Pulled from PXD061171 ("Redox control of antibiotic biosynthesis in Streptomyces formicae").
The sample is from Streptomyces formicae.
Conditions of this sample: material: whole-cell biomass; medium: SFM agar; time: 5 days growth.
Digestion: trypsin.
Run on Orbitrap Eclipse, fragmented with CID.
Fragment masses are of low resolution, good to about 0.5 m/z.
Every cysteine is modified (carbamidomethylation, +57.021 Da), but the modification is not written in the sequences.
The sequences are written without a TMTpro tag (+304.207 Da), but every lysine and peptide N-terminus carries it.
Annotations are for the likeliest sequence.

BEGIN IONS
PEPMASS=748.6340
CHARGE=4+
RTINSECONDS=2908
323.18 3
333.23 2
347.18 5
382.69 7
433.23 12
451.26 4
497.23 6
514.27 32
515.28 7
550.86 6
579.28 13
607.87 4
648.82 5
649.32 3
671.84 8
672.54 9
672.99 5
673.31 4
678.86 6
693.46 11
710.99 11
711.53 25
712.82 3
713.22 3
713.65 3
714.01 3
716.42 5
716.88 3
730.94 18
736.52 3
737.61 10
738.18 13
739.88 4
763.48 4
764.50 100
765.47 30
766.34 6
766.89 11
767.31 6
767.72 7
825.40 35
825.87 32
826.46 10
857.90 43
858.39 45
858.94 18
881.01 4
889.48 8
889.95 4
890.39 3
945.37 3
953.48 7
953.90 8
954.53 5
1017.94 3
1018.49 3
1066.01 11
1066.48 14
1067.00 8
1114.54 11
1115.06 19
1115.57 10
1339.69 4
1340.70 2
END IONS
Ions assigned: y5 514.27; y12++ 648.82; y13++ +Q 712.82; y15++ +PQ 825.40; y17++ +QQ 953.90; y19++ +PQ 1066.48; y20++ +P 1114.54; b1 +Q 433.23; b3 +PY 693.46; b4 +A 764.50; y5-NH3 497.23; y20-H2O+++ 737.61; y5 isotope 515.28; b4 isotope 765.47
Matches:
  QPYAPPQQQPQQPGPRPYDQGPGR (highly likely)
PTMs: only the fixed ones
Elemental formula: C126[13C]7H200N38[15N]2O39
Calculated mass: 2990.5072 Da
Mass error: -0.1 ppm
Explained intensity: 39%
Backbone bonds with an ion: 9 of 23
Protein: Multi-component regulatory system-7 (KY5_5716c, A0A291QGX5)
Protein positions: 41-64
Species: Streptomyces formicae